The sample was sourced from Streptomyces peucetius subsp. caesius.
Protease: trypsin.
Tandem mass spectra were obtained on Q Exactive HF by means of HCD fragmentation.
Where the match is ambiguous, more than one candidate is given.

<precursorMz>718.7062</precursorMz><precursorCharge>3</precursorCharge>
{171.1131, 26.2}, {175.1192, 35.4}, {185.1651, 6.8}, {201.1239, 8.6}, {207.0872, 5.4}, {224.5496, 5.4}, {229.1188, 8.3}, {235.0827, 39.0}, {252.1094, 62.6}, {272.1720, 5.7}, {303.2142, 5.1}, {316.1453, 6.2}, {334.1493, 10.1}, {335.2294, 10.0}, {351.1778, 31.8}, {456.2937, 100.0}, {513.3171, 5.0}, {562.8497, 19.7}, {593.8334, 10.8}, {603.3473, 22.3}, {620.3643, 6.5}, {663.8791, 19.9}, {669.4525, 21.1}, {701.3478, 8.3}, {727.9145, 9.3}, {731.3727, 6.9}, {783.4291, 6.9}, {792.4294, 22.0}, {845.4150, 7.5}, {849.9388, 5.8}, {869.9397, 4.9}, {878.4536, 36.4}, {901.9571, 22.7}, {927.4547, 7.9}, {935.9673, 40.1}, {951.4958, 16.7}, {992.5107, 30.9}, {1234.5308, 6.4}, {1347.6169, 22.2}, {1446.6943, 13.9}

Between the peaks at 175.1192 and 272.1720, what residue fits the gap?
The observed gap, 97.0528, agrees with the residue mass of proline (P), 97.0528.

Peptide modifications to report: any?
No, none.

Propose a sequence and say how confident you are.
AVLDGDEQSDVVAADLRKPR (fairly high, 90%)

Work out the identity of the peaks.
b2 = 171.1131 | y1 = 175.1192 | internal LD-CO = 201.1239 | internal LD = 229.1188 | y2 = 272.1720 | y5^2 = 335.2294 | y9^2 = 513.3171 | y10^2 = 562.8497 | y11^2 = 620.3643 | y12^2 = 663.8791 | y5 = 669.4525 | y13^2 = 727.9145 | y14-H2O^2 = 783.4291 | y14^2 = 792.4294 | y15^2 = 849.9388 | y16-NH3^2 = 869.9397 | y16^2 = 878.4536 | y17-NH3^2 = 927.4547 | y17^2 = 935.9673 | y18^2 = 992.5107

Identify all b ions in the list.
b2.

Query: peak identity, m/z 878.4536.
The signal at m/z 878.4536 is annotated y16^2: the last 16 residues (GDEQSDVVAADLRKPR), charge 2+.